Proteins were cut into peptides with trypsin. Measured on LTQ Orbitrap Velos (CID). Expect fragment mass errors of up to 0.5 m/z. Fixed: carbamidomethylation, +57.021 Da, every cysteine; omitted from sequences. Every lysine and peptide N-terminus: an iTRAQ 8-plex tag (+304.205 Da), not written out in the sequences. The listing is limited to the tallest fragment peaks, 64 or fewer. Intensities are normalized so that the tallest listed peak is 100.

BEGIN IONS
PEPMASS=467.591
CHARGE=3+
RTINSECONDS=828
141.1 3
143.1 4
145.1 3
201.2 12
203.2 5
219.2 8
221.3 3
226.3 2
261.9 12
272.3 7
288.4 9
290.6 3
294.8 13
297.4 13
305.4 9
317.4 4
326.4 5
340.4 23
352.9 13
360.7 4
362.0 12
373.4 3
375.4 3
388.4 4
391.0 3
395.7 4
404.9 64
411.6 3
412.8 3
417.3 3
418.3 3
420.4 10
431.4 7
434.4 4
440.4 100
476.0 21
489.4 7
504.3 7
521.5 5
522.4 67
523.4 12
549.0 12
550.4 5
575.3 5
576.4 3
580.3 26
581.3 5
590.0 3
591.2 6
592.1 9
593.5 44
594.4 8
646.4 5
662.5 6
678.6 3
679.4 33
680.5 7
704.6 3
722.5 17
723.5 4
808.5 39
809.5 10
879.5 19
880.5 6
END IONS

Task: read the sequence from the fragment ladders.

The neutral mass calculated from the precursor m/z 467.591 and charge 3+ is 1399.751 Da.

Reading the y ions from the C-terminus, with water plus a proton (19.018) as the start:
y2 522.4: +503.4 = a gap, perhaps A + K(+304.21)
y3 593.5: +71.1 = A
y4 722.5: +129.0 = E
From the last y ion to the intact peptide (MH+): 678.3 = unidentified residues

b ladder from the N-terminus, baseline proton = 1.007:
b1 420.4: +419.4 = D with the terminal +304.21
b2 580.3: +159.9 = C(+57.02)
b3 679.4: +99.1 = V
b4 808.5: +129.1 = E
b5 879.5: +71.0 = A
Subtract the last b ion from the whole peptide (MH+, less water): 503.2 = a gap, perhaps A + K(+304.21)

The steps fix DCVEA<503.4>, where a mass stands for residues that they leave open.

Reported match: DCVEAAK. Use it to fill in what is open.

- AK[iTRAQ8plex]: calculated 503.337, observed 503.4
The peptide's calculated mass is 1399.759 Da.

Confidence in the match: confident, 99%
Marked peaks:
ion	m/z
y2	522.4
y2^2	261.9
y3	593.5
y3^2	297.4
y4	722.5
y4^2	362.0
b1	420.4
b2	580.3
b3	679.4
b3^2	340.4
b4	808.5
b4^2	404.9
b5	879.5
b5^2	440.4
b6^2	476.0
y1-17	434.4
y4-18^2	352.9
y2 iso1	523.4
b2 iso1	581.3
y3 iso1	594.4
b3 iso1	680.5
y4 iso1	723.5
b4 iso1	809.5
b5 iso1	880.5